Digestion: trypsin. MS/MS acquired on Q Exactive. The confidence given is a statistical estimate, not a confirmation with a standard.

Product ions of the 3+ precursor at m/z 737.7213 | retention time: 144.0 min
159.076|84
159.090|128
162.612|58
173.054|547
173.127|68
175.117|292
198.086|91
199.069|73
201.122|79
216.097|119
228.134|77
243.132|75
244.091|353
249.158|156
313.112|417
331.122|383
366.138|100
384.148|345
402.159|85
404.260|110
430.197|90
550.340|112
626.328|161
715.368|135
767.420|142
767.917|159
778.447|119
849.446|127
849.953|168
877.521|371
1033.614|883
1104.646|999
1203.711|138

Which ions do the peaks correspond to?
int AS	159.08
b2	173.05
y1	175.12
a3	216.10
int VAG	228.13
b3	244.09
b4-H2O	313.11
b4	331.12
b5-H2O	384.15
b5	402.16
y3	404.26
y15 2+	767.42
y15 2+ 13C	767.92
y6	778.45
y7	877.52
y9	1033.61
y10	1104.65
y11	1203.71

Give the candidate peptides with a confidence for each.
DGASALYGSDAVAGVVNFITKR
Confidence: 99%

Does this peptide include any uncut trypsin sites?
1 (after K21).

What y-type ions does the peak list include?
y1, y3, y6, y7, y9, y10, y11 and y15.

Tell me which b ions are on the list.
b2, b3, b4 and b5.